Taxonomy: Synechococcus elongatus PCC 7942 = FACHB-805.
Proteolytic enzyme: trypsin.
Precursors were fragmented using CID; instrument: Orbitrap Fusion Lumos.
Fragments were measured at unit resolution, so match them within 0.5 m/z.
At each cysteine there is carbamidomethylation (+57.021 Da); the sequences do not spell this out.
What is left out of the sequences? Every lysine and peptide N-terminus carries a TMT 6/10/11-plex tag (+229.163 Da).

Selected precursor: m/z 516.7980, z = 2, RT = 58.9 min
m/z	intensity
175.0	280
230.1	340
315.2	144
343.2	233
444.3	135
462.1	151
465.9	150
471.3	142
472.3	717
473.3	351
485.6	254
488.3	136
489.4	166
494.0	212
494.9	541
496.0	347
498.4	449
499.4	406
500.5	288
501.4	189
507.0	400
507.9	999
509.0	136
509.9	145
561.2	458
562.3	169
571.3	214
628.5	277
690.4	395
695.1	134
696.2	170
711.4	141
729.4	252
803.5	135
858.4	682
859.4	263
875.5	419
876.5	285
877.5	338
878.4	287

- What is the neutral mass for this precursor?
  (m/z − 1.00728) × 2 = 1031.581 Da.

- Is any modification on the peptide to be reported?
  No, none.

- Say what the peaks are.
  507.9 [prec-H2O++]; 472.3 [b2]; 858.4 [b6]; 561.2 [y5]; 690.4 [y6]; 175.0 [y1]; 859.4 [b6 M+1]; 729.4 [b5]; 343.2 [b1]; 571.3 [b3]; 562.3 [y5 M+1]; 462.1 [y4]; 315.2 [a1]; 711.4 [b5-H2O]; 444.3 [a2]

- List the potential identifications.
  * IEVGTER, 0.99

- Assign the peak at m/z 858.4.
  For m/z 858.4, the assignment is b6: the first 6 residues (IEVGTE), charge 1+.

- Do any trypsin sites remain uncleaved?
  No, none.